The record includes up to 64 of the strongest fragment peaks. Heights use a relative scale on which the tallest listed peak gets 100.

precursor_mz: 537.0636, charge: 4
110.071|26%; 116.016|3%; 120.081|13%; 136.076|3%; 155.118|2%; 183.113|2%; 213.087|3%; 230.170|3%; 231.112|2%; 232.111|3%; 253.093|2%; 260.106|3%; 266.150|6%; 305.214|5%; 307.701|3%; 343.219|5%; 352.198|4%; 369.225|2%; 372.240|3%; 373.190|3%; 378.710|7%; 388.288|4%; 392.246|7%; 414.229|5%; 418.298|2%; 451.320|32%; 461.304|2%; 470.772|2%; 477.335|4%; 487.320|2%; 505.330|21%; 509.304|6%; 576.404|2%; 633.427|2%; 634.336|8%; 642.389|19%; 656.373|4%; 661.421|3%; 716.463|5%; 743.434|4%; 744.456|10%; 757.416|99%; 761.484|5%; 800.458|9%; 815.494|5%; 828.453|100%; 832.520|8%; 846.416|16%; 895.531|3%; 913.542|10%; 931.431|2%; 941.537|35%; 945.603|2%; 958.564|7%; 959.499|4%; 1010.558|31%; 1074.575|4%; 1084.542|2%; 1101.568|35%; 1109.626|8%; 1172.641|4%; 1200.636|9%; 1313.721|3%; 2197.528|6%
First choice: (+304.21)-SLHDALC(+57.02)VLAQT(-18.01)VK(+304.21)
Confidence in the match: fairly confident, 85%
Modifications: a TMTpro tag on the N-terminus, carbamidomethylation on C7, dehydration on T12 and a TMTpro tag on K14; Precursor error: -0.9 ppm; Share of listed intensity explained: 72%; Source protein: T-complex protein 1 subunit beta (Cct2, Q5XIM9); Residues: 389-402; Order not fixed by the main ion series: T12-V13
Matched peaks: b5 at 828.453; b4 at 757.416; b6 at 941.537; b7 at 1101.568; y1 at 451.320; imm(H) at 110.071; b2 at 505.330; b3 at 642.389; a6 at 913.542; y4-NH3 at 744.456; a5 at 800.458; b8 at 1200.636; y5 at 832.520; b1 at 392.246; cleaved tag at 305.214; y4 at 761.484; y5-NH3 at 815.494; a8 at 1172.641; a2 at 477.335; int C(+57.02)V at 260.106; y4-H2O 2+ at 372.240; int LC(+57.02)V at 373.190; b9 at 1313.721; int C(+57.02)V-CO at 232.111; y3 at 633.427; int HD at 253.093; int T(-18.01)V-CO at 155.118; b2-H2O at 487.320; y6 at 945.603; int T(-18.01)V at 183.113

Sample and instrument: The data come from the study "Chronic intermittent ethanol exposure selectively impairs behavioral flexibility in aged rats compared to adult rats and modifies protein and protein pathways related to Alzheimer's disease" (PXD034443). The sample was obtained from Rattus norvegicus. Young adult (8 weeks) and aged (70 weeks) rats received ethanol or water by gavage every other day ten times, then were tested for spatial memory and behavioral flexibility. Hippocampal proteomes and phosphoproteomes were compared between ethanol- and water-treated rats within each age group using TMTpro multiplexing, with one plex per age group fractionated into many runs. Recorded for this sample: material: hippocampus; time: young adult (8 weeks old at start); tmt mix: ethanol gavage and water gavage rats; fraction: 22. Proteins were subjected to digestion with trypsin. The instrument in this experiment was Q Exactive HF.